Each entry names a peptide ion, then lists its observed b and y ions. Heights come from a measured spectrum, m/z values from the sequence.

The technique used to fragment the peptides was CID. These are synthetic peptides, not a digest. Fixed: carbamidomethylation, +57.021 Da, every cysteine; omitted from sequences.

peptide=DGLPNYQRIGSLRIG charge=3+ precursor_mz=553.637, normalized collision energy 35
173.06 1 b(2)
173.12 1 y(3)²⁺
189.12 1 y(2)
273.17 1 y(5)²⁺
286.14 12 b(3)
345.22 1 y(3)
358.23 1 y(7)²⁺
383.19 1 b(4)
436.28 2 y(8)²⁺
458.31 1 y(4)
472.73 1 b(8)²⁺
500.31 3 y(9)²⁺
529.27 5 b(9)²⁺
545.34 2 y(5)
557.79 1 b(10)²⁺
581.84 2 y(10)²⁺
601.30 1 b(11)²⁺
602.36 4 y(6)
638.86 3 y(11)²⁺
657.84 1 b(12)²⁺
660.30 1 b(6)
687.39 100 y(12)²⁺
715.45 1 y(7)
735.89 1 b(13)²⁺
743.93 1 y(13)²⁺
772.44 1 y(14)²⁺
788.36 1 b(7)
792.44 1 b(14)²⁺
871.55 1 y(8)
944.46 1 b(8)
1057.54 1 b(9)

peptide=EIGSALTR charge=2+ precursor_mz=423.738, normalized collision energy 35
175.12 12 y(1)
243.13 13 b(2)
274.16 1 y(5)²⁺
276.17 100 y(2)
300.16 1 b(3)
302.67 21 y(6)²⁺
359.22 1 y(7)²⁺
387.19 3 b(4)
389.25 66 y(3)
458.22 1 b(5)
460.29 72 y(4)
547.32 6 y(5)
571.31 1 b(6)
604.34 52 y(6)
672.36 1 b(7)
717.43 1 y(7)

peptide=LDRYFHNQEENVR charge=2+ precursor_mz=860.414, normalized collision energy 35
274.19 1 y(2)
385.22 3 b(3)
387.69 1 y(6)²⁺
388.23 5 y(3)
416.71 1 b(6)²⁺
444.71 1 y(7)²⁺
473.73 1 b(7)²⁺
513.24 2 y(8)²⁺
517.27 8 y(4)
537.76 1 b(8)²⁺
548.28 1 b(4)
586.78 1 y(9)²⁺
602.28 1 b(9)²⁺
646.32 2 y(5)
666.80 1 b(10)²⁺
668.31 2 y(10)²⁺
695.35 3 b(5)
723.82 7 b(11)²⁺
746.36 100 y(11)²⁺
773.36 3 b(12)²⁺
774.37 4 y(6)
803.87 1 y(12)²⁺
832.41 5 b(6)
888.42 8 y(7)
946.45 3 b(7)
1025.48 9 y(8)
1074.51 2 b(8)
1172.54 7 y(9)
1203.55 9 b(9)
1332.60 6 b(10)
1335.61 9 y(10)
1446.64 2 b(11)
1545.71 4 b(12)

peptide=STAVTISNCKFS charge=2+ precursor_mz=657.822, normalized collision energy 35
189.09 1 b(2)
253.12 22 y(2)
260.12 10 b(3)
359.19 27 b(4)
381.21 13 y(3)
428.21 1 y(7)²⁺
460.24 14 b(5)
478.73 1 y(8)²⁺
528.26 4 y(9)²⁺
531.77 17 b(10)²⁺
541.24 18 y(4)
563.78 15 y(10)²⁺
573.32 42 b(6)
605.30 100 b(11)²⁺
614.31 5 y(11)²⁺
660.36 1 b(7)
742.32 91 y(6)
774.40 4 b(8)
855.40 29 y(7)
934.43 11 b(9)
956.45 60 y(8)
1055.52 9 y(9)
1062.52 72 b(10)
1126.56 7 y(10)
1209.59 3 b(11)
1227.60 1 y(11)

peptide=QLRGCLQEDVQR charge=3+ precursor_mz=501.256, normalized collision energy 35
152.09 1 y(2)²⁺
175.12 8 y(1)
201.63 1 y(3)²⁺
228.14 1 b(4)²⁺
242.15 6 b(2)
259.14 2 y(4)²⁺
303.18 16 y(2)
308.16 2 b(5)²⁺
323.66 4 y(5)²⁺
364.70 17 b(6)²⁺
387.69 13 y(6)²⁺
398.25 2 b(3)
402.25 26 y(3)
428.73 29 b(7)²⁺
444.23 5 y(7)²⁺
455.27 6 b(4)
493.25 16 b(8)²⁺
517.27 47 y(4)
524.25 1 y(8)²⁺
550.76 11 b(9)²⁺
552.76 1 y(9)²⁺
600.30 9 b(10)²⁺
615.30 7 b(5)
630.81 17 y(10)²⁺
646.32 100 y(5)
664.32 9 b(11)²⁺
687.35 3 y(11)²⁺
728.39 11 b(6)
774.37 23 y(6)
856.45 4 b(7)
887.46 1 y(7)
985.49 1 b(8)
1100.52 1 b(9)
1104.51 1 y(9)

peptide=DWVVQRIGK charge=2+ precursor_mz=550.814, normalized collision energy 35
204.13 6 y(2)
237.16 1 y(4)²⁺
302.11 62 b(2)
317.22 7 y(3)
350.73 4 y(6)²⁺
392.71 3 b(6)²⁺
400.26 30 y(7)²⁺
401.18 43 b(3)
449.25 1 b(7)²⁺
473.32 21 y(4)
477.76 1 b(8)²⁺
493.30 95 y(8)²⁺
500.25 6 b(4)
601.38 48 y(5)
628.31 2 b(5)
700.45 100 y(6)
784.41 11 b(6)
799.51 53 y(7)
897.49 17 b(7)
954.52 13 b(8)
985.59 1 y(8)